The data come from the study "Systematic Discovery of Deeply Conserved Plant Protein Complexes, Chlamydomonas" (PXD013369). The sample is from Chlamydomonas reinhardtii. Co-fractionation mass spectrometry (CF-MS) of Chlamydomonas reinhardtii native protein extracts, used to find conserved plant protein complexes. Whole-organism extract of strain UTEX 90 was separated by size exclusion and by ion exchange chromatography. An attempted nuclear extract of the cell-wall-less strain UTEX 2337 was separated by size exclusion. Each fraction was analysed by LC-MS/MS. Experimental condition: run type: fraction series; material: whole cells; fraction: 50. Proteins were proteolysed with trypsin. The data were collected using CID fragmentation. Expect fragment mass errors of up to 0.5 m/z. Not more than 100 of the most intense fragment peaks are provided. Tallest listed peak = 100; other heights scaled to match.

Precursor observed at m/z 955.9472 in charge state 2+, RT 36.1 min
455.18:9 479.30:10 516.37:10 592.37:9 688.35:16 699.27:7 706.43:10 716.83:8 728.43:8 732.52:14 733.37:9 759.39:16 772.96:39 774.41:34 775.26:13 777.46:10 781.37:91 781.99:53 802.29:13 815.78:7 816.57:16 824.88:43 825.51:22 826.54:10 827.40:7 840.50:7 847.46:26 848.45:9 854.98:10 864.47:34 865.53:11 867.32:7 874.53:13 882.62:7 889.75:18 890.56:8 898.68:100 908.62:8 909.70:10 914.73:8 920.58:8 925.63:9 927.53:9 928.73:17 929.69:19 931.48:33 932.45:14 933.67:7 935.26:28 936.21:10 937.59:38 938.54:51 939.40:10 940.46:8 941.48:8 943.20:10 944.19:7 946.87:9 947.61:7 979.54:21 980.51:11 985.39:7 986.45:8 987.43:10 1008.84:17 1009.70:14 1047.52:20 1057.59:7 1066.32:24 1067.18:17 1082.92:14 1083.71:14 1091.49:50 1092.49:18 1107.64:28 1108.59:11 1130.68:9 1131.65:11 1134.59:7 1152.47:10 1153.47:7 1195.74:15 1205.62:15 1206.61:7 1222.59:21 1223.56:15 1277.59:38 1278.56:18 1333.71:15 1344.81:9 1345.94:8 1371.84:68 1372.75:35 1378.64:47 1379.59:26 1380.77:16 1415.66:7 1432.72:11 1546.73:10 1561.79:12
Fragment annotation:
| m/z | ion |
|---|---|
| 479.30 | y4 |
| 592.37 | y5 +L |
| 706.43 | y6 +N |
| 777.46 | y7 +A |
| 864.47 | y8 +S |
| 979.54 | y9 +D |
| 1107.64 | y10 +K |
| 1222.59 | y11 +D |
| 1561.79 | y14 +PNQ |
| 781.37 | y14^2 |
| 824.88 | y15^2 +S |
| 898.68 | y16^2 +F |
| 1047.52 | b9 |
| 1134.59 | b10 +S |
| 1432.72 | b13 +ANL |
| 716.83 | b13^2 |
| 1546.73 | b14 +N |
| 1333.71 | y12-NH3 |
| 1415.66 | b13-NH3 |
| 847.46 | y8-NH3 or b15^2 |
| 1205.62 | b11 or y11-NH3 |
| 946.87 | prec-H2O^2 |
| 865.53 | y8 13C |
| 980.51 | y9 13C |
| 1108.59 | y10 13C |
| 1223.56 | y11 13C |
Best match: DFSPNQDKDSANLNFAK - 99%
Calculated monoisotopic mass: 1909.8806 Da
Precursor mass error: -0.4 ppm
Matched intensity: 31%
Bond coverage: 12 of 16
Organism: Chlamydomonas reinhardtii
Residues whose order the peaks leave open: P4-Q6, F15-K17